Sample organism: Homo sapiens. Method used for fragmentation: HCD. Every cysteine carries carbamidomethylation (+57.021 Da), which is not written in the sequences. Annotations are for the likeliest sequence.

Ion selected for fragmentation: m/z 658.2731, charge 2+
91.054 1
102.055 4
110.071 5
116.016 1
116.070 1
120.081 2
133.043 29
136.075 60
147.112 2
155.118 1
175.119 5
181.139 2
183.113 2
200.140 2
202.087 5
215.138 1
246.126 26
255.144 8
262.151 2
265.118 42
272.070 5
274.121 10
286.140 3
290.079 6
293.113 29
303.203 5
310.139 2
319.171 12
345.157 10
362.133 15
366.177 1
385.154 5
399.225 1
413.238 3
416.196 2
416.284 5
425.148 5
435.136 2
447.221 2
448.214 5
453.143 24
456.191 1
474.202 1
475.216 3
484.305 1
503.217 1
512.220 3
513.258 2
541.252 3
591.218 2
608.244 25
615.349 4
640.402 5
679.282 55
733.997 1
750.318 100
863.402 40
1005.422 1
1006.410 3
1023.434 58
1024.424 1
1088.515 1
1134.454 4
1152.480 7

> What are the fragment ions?
mz,ion
175.12,y(1) +R
262.15,y(2) +S
319.17,y(3) +G
448.21,y(4) +E
608.24,y(5) +C
679.28,y(6) +A
750.32,y(7) +A
863.40,y(8) +L
1023.43,y(9) +C
512.22,y(9)++
1152.48,y(10) +E
293.11,b(2) +YE
453.14,b(3) +C
591.22,y(5)-NH3
1005.42,y(9)-H2O
1006.41,y(9)-NH3
503.22,y(9)-H2O++
435.14,b(3)-H2O
265.12,a(2)
425.15,a(3)
246.13,internal CL-CO
272.07,internal EC-H2O
274.12,internal CL
290.08,internal EC
345.16,internal CLA
416.20,internal CLAA
474.20,internal ECLA
102.06,imm. E
133.04,imm. C(cam)
136.08,imm. Y

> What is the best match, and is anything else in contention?
#1 YECLAACEGSR (prob. 0.99)